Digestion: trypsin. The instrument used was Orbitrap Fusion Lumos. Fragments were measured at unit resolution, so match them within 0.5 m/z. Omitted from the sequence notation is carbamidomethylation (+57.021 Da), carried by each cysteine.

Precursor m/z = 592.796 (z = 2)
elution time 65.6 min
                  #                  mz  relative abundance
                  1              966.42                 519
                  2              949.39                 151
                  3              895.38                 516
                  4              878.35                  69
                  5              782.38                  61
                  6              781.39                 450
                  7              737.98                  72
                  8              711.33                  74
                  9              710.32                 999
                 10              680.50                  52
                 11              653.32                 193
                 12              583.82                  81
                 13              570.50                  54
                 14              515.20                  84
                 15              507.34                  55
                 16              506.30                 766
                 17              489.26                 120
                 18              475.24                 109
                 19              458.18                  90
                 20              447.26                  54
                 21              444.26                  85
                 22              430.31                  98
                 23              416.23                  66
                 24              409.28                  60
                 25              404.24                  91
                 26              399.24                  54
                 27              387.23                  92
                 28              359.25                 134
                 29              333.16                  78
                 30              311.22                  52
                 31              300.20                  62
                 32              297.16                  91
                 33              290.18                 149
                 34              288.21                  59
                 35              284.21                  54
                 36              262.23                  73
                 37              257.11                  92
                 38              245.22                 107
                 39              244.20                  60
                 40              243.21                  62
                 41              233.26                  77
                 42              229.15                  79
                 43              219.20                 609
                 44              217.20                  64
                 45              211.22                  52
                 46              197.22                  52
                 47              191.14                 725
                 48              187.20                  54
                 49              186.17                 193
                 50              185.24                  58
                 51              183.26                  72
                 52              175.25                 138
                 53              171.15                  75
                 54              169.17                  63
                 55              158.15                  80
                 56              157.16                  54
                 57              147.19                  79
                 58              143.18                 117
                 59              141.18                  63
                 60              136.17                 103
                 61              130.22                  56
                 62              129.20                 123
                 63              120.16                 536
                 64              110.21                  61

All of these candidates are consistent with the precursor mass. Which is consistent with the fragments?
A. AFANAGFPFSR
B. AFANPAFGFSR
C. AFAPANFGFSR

A. Looking at matched b and y ions, we get 13 for A, 9 for B and 10 for C.

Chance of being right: 0.99
What each peak is: 120.16 imm F, 157.16 y1-H2O, 158.15 y1-NH3, 175.25 y1, 191.14 a2, 219.20 b2, 245.22 y2-NH3, 290.18 b3, 387.23 b4-NH3, 404.24 b4, 409.28 y3, 447.26 a5, 458.18 b5-NH3, 475.24 b5, 489.26 y4-NH3, 506.30 y4, 507.34 y4 iso1, 515.20 b6-NH3, 583.82 parent-H2O²⁺, 653.32 y5, 710.32 y6, 711.33 y6 iso1, 781.39 y7, 782.38 y7 iso1, 878.35 y8-NH3, 895.38 y8, 949.39 y9-NH3, 966.42 y9